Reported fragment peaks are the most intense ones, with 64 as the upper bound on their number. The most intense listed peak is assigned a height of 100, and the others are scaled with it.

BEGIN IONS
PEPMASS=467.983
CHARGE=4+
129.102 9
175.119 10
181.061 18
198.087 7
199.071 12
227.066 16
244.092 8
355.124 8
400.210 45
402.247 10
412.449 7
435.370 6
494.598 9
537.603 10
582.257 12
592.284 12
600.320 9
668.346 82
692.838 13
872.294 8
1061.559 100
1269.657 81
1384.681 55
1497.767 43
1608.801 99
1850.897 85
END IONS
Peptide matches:
1) QDQLDAHKQHHEQVR, 99%
Modifications: none
Theoretical neutral mass: 1867.9038 Da
Share of listed intensity explained: 75%
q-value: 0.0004
From protein: Uncharacterized protein (NEMVEDRAFT_v1g243880, A7SA31)
Protein positions: 275-289
Protein's organism: Nematostella vectensis
Measured neutral mass: 1867.903 Da
Residues whose order the peaks leave open: Q1-D2, K8-H10, H11-E12, Q13-V14
Identified fragments: 175.119 y1 | 227.066 b2-NH3 | 244.092 b2 | 355.124 b3-NH3 | 400.210 y9+++ | 402.247 y3 | 592.284 b10-H2O++ | 668.346 y5 | 692.838 y11++ | 1061.559 y8 | 1269.657 y10 | 1384.681 y11 | 1497.767 y12 | 1608.801 y13-NH3

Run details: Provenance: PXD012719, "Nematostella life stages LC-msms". organism=Nematostella vectensis. The proteins underwent trypsin digestion. Spectrometer: Q Exactive. Fragments with a clear isotope pattern were recalculated as singly charged ions.